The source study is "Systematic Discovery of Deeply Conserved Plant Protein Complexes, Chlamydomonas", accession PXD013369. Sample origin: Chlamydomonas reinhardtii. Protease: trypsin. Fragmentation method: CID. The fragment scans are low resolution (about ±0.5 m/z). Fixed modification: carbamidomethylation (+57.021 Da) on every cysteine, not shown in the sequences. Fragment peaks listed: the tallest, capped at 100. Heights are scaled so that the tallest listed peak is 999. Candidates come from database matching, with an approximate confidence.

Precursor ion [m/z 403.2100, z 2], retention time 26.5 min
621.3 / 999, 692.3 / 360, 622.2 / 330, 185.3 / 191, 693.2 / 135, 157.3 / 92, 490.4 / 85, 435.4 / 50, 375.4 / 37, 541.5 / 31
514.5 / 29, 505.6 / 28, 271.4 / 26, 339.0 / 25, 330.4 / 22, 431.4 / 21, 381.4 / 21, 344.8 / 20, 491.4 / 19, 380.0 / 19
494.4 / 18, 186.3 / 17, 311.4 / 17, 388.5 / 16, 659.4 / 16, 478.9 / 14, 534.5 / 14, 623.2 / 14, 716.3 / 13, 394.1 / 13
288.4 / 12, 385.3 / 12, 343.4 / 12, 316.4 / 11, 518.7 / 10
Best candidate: IAMDLDK, probability 0.99
Elemental formula: C34H60N8O12S | Calculated mass: 804.4051 Da | Mass error: +0.4 ppm | Explained intensity: 83% | Cleavages seen: 4 of 6 | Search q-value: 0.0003 | Source protein: Carbamoyl phosphate synthase arginine-specific large chain, chloroplastic (CHLRE_08g358580v5, A0A2K3DGA4) | Location: 728-734 | Residues the ladder does not order: L5-K7
Peak labels: a2 = 157.3; b2 = 185.3; y3 = 375.4; b4 = 431.4; y4 = 490.4; y4 13C = 491.4; y5 = 621.3; y5 13C = 622.2; y6 = 692.3; y6 13C = 693.2